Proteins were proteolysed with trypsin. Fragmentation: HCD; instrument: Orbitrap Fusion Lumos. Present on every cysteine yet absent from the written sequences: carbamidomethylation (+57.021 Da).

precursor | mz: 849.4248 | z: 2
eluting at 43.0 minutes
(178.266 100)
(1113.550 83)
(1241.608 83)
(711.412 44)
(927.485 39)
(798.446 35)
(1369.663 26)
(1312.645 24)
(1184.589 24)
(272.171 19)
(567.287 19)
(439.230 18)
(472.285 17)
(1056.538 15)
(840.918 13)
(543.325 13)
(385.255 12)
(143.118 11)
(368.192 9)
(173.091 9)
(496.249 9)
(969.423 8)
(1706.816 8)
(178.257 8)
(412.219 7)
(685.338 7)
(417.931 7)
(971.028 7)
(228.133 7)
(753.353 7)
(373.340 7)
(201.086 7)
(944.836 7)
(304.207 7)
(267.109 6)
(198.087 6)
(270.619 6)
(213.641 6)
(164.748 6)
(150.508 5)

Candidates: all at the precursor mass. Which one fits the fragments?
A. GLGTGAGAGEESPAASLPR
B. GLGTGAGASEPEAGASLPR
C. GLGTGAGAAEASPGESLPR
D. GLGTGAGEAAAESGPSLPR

Answer: A
Compare the matched b and y ions: 15 for A, 11 for B, 10 for C and 9 for D.

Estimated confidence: 0.99
Identified fragments:
a2: 143.12
b3: 228.13
y2: 272.17
b5-H2O: 368.19
y3: 385.26
b6-H2O: 439.23
y4: 472.29
b7-H2O: 496.25
y5: 543.33
b8-H2O: 567.29
y15++: 685.34
y7: 711.41
b10-H2O: 753.35
y8: 798.45
precursor-NH3++: 840.92
y9: 927.49
b12-H2O: 969.42
y10: 1056.54
y11: 1113.55
y12: 1184.59
y13: 1241.61
y14: 1312.65
y15: 1369.66